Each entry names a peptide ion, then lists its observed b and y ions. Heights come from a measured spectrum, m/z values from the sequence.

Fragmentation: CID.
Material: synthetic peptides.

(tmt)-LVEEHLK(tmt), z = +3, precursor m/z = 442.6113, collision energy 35
313.713:37 [y3++]
343.254:7 [b1]
376.276:95 [y1]
378.234:41 [y4++]
419.237:100 [b5++]
475.779:15 [b6++]
489.360:93 [y2]
492.290:2 [y6++]
571.365:59 [b3]
626.419:4 [y3]
700.408:53 [b4]
837.467:5 [b5]

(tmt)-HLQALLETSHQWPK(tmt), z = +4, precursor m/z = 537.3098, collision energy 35
237.168:9 [y2++]
240.660:1 [b2++]
304.690:48 [b3++]
330.208:1 [y3++]
340.208:100 [b4++]
367.229:14 [b1]
376.276:9 [y1]
394.237:2 [y4++]
396.750:49 [b5++]
452.249:4 [y9+++]
453.292:17 [b6++]
453.924:5 [b10+++]
462.766:7 [y5++]
473.328:77 [y2]
480.313:14 [b2]
489.943:4 [y10+++]
496.610:33 [b11+++]
506.282:4 [y6++]
517.813:12 [b7++]
556.806:13 [y7++]
558.637:7 [b12+++]
568.337:5 [b8++]
590.988:1 [b13+++]
594.003:7 [y13+++]
608.372:7 [b3]
621.327:62 [y8++]
659.408:18 [y3]
677.869:94 [y9++]
679.409:38 [b4]
680.383:14 [b10++]
734.411:30 [y10++]
744.412:36 [b11++]
769.930:51 [y11++]
787.466:4 [y4]
792.493:12 [b5]
833.959:2 [y12++]
837.452:9 [b12++]
905.577:1 [b6]

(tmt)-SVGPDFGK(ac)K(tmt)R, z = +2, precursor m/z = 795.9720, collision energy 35
317.202:11 [b1]
416.271:10 [b2]
453.790:15 [y5++]
473.292:9 [b3]
532.377:3 [y2]
559.830:3 [y7++]
570.345:1 [b4]
588.340:9 [y8++]
637.875:8 [y9++]
685.372:94 [b5]
702.482:3 [y3]
708.916:13 [b9++]
759.504:6 [y4]
832.440:3 [b6]
889.462:6 [b7]
906.572:100 [y5]
1021.599:2 [y6]
1059.567:2 [b8]
1118.652:9 [y7]
1175.673:16 [y8]
1274.742:5 [y9]
1416.825:8 [b9]

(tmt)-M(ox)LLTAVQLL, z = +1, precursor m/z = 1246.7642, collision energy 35
377.206:1 [b1]
490.290:4 [b2]
603.374:13 [b3]
704.421:15 [b4]
757.482:10 [y7]
775.459:33 [b5]
874.527:69 [b6]
1002.586:76 [b7]
1115.670:100 [b8]

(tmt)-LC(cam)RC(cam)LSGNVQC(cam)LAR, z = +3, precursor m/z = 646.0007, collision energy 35
246.156:6 [y2]
330.197:16 [b3++]
343.254:12 [b1]
359.240:8 [y3]
410.212:10 [b4++]
430.724:2 [y7++]
459.235:2 [y8++]
466.754:8 [b5++]
502.751:10 [y9++]
503.285:14 [b2]
510.270:14 [b6++]
519.271:29 [y4]
538.781:12 [b7++]
595.802:100 [b8++]
639.308:6 [y11++]
659.386:6 [b3]
709.366:63 [b10++]
717.359:8 [y12++]
746.398:24 [y6]
789.381:71 [b11++]
797.374:24 [y13++]
819.417:4 [b4]
845.923:33 [b12++]
860.441:16 [y7]
881.442:78 [b13++]
917.462:25 [y8]
932.501:4 [b5]
1004.494:29 [y9]
1117.578:10 [y10]
1190.597:4 [b8]
1277.609:6 [y11]
1289.666:4 [b9]

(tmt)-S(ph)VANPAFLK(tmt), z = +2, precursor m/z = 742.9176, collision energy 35
376.276:23 [y1]
397.169:10 [b1]
489.360:19 [y2]
496.237:1 [b2]
567.274:17 [b3]
636.428:16 [y3]
681.317:61 [b4]
707.465:5 [y4]
804.518:100 [y5]
849.407:6 [b6]
918.561:24 [y6]
989.598:23 [y7]
996.475:9 [b7]
1088.667:20 [y8]
1109.559:10 [b8]

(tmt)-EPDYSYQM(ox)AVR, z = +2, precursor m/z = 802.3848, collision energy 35
359.213:52 [b1]
456.266:2 [b2]
571.292:100 [b3]
620.318:1 [y5]
623.282:2 [y10++]
734.356:9 [b4]
783.382:2 [y6]
821.388:4 [b5]
870.414:4 [y7]
984.451:4 [b6]
1033.477:62 [y8]
1112.510:6 [b7]
1148.504:1 [y9]
1245.557:58 [y10]
1259.545:1 [b8]
1330.582:1 [b9]
1429.651:7 [b10]

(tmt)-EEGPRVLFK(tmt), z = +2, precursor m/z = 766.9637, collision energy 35
359.213:7 [b1]
376.276:9 [y1]
488.255:12 [b2]
494.829:3 [y6++]
523.344:100 [y2]
545.277:3 [b3]
579.329:8 [b8++]
587.861:65 [y8++]
636.428:7 [y3]
735.497:10 [y4]
798.431:5 [b5]
891.598:2 [y5]
897.499:2 [b6]
988.651:2 [y6]
1010.583:3 [b7]
1045.672:14 [y7]
1157.652:9 [b8]
1174.715:5 [y8]

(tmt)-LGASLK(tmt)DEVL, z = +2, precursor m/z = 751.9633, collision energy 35
343.254:7 [b1]
400.276:5 [b2]
471.313:6 [b3]
473.295:1 [y6++]
514.847:11 [b6++]
558.345:5 [b4]
572.361:100 [b7++]
636.882:80 [b8++]
671.429:6 [b5]
686.416:53 [b9++]
832.498:6 [y5]
945.582:4 [y6]
1032.614:8 [y7]
1103.651:3 [y8]
1143.714:1 [b7]
1160.672:18 [y9]
1272.756:1 [b8]